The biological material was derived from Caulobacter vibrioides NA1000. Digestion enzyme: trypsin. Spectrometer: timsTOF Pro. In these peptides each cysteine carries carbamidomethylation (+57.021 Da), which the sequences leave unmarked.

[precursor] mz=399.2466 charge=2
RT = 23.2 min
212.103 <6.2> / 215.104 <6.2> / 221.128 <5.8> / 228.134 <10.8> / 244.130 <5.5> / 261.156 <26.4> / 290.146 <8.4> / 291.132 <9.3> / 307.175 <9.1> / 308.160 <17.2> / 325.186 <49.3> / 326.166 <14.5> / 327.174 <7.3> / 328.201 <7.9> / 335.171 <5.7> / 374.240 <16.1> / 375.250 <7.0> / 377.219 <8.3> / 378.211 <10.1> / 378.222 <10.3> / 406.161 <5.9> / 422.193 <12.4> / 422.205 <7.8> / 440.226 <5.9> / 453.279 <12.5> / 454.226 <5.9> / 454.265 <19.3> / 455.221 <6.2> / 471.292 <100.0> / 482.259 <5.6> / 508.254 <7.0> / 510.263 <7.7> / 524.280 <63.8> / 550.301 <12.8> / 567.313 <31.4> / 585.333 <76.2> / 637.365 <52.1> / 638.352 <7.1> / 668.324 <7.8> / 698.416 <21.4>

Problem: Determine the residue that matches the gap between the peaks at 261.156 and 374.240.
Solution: The match is leucine or isoleucine (L/I): gap 113.084, residue mass 113.084.

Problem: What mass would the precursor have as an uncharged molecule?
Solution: Using (m/z − 1.00728) × 2, the mass is 796.479 Da.

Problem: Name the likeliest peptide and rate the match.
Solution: VLNPLNK (high)

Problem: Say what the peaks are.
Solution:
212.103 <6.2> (unknown) / 215.104 <6.2> (unknown) / 221.128 <5.8> (unknown) / 228.134 <10.8> (unknown) / 244.130 <5.5> (y2-NH3) / 261.156 <26.4> (y2) / 290.146 <8.4> (unknown) / 291.132 <9.3> (unknown) / 307.175 <9.1> (unknown) / 308.160 <17.2> (unknown) / 325.186 <49.3> (internal-LNP) / 326.166 <14.5> (unknown) / 327.174 <7.3> (unknown) / 328.201 <7.9> (unknown) / 335.171 <5.7> (unknown) / 374.240 <16.1> (y3) / 375.250 <7.0> (unknown) / 377.219 <8.3> (unknown) / 378.211 <10.1> (unknown) / 378.222 <10.3> (unknown) / 406.161 <5.9> (unknown) / 422.193 <12.4> (unknown) / 422.205 <7.8> (unknown) / 440.226 <5.9> (unknown) / 453.279 <12.5> (y4-H2O) / 454.226 <5.9> (unknown) / 454.265 <19.3> (y4-NH3) / 455.221 <6.2> (unknown) / 471.292 <100.0> (y4) / 482.259 <5.6> (unknown) / 508.254 <7.0> (unknown) / 510.263 <7.7> (unknown) / 524.280 <63.8> (unknown) / 550.301 <12.8> (unknown) / 567.313 <31.4> (unknown) / 585.333 <76.2> (y5) / 637.365 <52.1> (unknown) / 638.352 <7.1> (unknown) / 668.324 <7.8> (unknown) / 698.416 <21.4> (y6)

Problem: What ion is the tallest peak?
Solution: Ion y4 is the peak at m/z 471.292: the last 4 residues (PLNK), charge 1+.